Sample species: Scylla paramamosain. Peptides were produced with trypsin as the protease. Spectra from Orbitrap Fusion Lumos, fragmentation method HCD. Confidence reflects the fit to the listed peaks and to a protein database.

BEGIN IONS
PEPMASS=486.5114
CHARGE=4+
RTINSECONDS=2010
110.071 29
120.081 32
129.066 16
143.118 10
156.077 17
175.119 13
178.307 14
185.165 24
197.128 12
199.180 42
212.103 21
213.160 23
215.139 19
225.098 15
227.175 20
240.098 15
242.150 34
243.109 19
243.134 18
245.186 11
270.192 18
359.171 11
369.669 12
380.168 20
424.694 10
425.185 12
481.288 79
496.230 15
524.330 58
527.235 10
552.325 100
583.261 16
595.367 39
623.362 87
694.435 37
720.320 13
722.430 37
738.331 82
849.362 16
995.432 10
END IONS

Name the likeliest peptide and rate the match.
RIPNAAVLLEQPNFHSH
Probability: 0.99

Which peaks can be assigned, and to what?
immonium H 110.071; immonium F 120.081; y1 156.077; b3-H2O^2 175.119; int. VL-CO 185.165; int. LL-CO 199.180; int. PN 212.103; int. VL 213.160; int. LE-CO 215.139; y2-H2O 225.098; int. LL 227.175; int. AAV 242.150; y2 243.109; int. LE 243.134; b2 270.192; int. PNF 359.171; y6^2 369.669; y3 380.168; y7-H2O^2 424.694; y7-NH3^2 425.185; b4 481.288; int. PNFH 496.230; a5 524.330; y4 527.235; b5 552.325; int. PNFHS 583.261; a6 595.367; b6 623.362; a7 694.435; y6-H2O 720.320; b7 722.430; y6 738.331; y7-NH3 849.362; y8 995.432

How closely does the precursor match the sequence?
The calculated value is m/z 486.5116, and the resulting error is -0.4 ppm.

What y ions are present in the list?
y1, y2, y3, y4, y6 and y8.

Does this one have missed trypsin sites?
1; cleavage was missed after R1.